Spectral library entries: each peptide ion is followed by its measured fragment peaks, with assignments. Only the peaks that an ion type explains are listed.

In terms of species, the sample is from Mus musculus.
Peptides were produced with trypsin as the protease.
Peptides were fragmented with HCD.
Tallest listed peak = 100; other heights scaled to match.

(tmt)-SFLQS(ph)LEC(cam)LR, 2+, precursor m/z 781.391
732.400,100 p-H3PO4^2;
230.171,91 intact tag;
175.120,42 y(1);
464.272,27 b(2);
577.356,24 b(3);
120.081,23 F immonium;
317.203,21 b(1);
448.234,15 y(3);
1000.525,14 y(8)-H3PO4;
1147.598,14 y(9)-H3PO4;
102.056,9 E immonium;
431.208,8 y(3)-NH3;
705.417,8 b(4);
158.093,8 y(1)-NH3;
133.043,7 C(cam) immonium;
101.072,6 Q immonium;
690.362,6 y(5);
112.087,5 R-NH3 immonium;
271.177,5 y(2)-NH3;
288.204,5 y(2);
274.123,5 int C(cam)L
Estimated probability: 0.99

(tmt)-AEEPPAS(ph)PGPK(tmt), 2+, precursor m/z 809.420
230.171,100 intact tag;
760.430,98 p-H3PO4^2;
559.292,83 b(3);
430.252,35 b(2);
961.571,35 y(8)-H3PO4;
627.406,28 y(4);
301.208,25 b(1);
531.300,25 a(3);
864.514,23 y(7)-H3PO4
Estimated probability: 0.99

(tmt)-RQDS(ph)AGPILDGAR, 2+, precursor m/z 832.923
783.933,100 p-H3PO4^2;
303.178,67 y(3);
175.120,31 y(1);
629.358,25 b(3);
1264.695,19 b(10)-H3PO4;
230.171,16 intact tag;
938.506,12 y(10)-H3PO4;
386.272,11 b(1);
112.087,8 R-NH3 immonium;
158.093,7 y(1)-NH3;
869.483,7 y(9);
286.153,4 y(3)-NH3;
698.382,4 b(4)-H3PO4;
1181.586,3 y(12)-H3PO4;
612.330,3 b(3)-NH3;
1053.529,3 y(11)-H3PO4;
741.421,3 y(7);
661.358,3 b(11)-H3PO4^2;
632.851,3 b(10)-H3PO4^2
Estimated probability: 0.99